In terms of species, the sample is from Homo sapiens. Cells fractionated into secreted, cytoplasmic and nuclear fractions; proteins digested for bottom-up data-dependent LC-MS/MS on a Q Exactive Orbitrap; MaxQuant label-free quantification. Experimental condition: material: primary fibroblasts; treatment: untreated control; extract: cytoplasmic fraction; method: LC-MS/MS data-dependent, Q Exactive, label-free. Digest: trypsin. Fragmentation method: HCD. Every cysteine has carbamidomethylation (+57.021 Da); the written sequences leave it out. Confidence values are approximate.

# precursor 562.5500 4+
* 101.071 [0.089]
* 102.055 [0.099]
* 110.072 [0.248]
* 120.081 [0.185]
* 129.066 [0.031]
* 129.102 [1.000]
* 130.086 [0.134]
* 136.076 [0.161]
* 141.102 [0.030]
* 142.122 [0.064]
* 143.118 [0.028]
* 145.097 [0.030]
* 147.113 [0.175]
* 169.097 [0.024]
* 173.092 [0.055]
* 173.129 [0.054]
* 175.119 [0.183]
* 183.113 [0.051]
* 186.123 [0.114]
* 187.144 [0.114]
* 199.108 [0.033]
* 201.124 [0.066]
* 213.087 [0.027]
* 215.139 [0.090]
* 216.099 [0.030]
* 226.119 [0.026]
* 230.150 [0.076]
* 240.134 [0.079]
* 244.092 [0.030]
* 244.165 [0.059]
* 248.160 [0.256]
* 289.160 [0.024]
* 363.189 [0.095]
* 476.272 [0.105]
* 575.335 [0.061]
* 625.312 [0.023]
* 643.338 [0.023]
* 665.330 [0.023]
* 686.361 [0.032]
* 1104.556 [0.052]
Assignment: ITGKN[Deamidated]QVTATKADGGTQVIDTK
Conf.: 50%
Lower-ranked matches: ITGKNQ[Deamidated]VTATKADGGTQVIDTK (35%)
Protein: Dihydrolipoyl dehydrogenase, mitochondrial (DLD, P09622)
Fragment matches for the first candidate:
147.113 y1+
248.160 y2+
363.189 y3+
476.272 y4+
575.335 y5+
1104.556 y11+
215.139 b2+
643.338 b6+
129.102 y1-H2O+
130.086 y1-NH3+
230.150 y2-H2O+
173.092 y3-H2O++
187.144 a2+
244.165 a3+
216.099 internal GGT
244.092 internal ADG
101.071 imm. Q